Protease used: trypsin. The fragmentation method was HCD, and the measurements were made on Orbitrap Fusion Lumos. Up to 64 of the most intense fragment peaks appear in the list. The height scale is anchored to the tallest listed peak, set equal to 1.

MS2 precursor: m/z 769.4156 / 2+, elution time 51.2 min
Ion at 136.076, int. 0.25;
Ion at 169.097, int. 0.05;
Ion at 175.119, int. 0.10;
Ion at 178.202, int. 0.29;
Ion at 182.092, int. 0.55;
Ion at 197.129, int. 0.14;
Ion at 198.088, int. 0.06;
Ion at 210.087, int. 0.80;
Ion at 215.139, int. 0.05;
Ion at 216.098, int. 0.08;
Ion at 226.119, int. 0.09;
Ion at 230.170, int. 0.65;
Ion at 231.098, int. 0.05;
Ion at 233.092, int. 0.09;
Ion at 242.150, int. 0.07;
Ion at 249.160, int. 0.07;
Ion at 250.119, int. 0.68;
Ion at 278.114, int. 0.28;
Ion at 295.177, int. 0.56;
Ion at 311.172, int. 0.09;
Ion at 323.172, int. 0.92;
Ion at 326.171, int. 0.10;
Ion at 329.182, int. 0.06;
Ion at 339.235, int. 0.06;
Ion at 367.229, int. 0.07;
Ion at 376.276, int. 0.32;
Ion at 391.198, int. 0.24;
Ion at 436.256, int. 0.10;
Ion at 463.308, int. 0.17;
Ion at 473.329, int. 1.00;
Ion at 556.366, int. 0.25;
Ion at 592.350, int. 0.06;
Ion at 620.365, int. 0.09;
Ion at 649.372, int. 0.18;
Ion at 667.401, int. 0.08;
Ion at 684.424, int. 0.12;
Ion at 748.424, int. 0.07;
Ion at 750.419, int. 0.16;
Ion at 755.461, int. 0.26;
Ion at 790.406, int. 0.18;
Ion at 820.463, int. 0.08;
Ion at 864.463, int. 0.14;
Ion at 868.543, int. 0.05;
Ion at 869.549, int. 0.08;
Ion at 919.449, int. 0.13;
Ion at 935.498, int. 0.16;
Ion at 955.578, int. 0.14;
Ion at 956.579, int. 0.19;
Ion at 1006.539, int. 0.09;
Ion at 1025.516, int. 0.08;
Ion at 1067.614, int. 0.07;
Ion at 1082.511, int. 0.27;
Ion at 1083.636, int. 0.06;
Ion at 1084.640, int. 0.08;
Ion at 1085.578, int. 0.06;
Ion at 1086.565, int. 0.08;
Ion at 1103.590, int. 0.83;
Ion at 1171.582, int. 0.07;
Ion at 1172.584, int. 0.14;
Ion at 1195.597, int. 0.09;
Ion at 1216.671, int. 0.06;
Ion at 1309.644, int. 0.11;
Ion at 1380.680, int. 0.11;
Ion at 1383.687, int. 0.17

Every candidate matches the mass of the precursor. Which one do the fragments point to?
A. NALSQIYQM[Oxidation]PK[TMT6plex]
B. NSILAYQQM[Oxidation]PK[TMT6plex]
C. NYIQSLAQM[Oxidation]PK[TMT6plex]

C, i.e. NYIQSLAQM[Oxidation]PK[TMT6plex].

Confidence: very high
Interpreted peaks:
376.276  y1
473.329  y2
620.365  y3
748.424  y4
278.114  b2
391.198  b3
790.406  b7
556.366  y3-64
684.424  y4-64
755.461  y5-64
868.543  y6-64
955.578  y7-64
1083.636  y8-64
250.119  a2
311.172  int. IQS-18
329.182  int. IQS
136.076  immonium Y
230.170  cleaved tag
1084.640  y8-64 M+1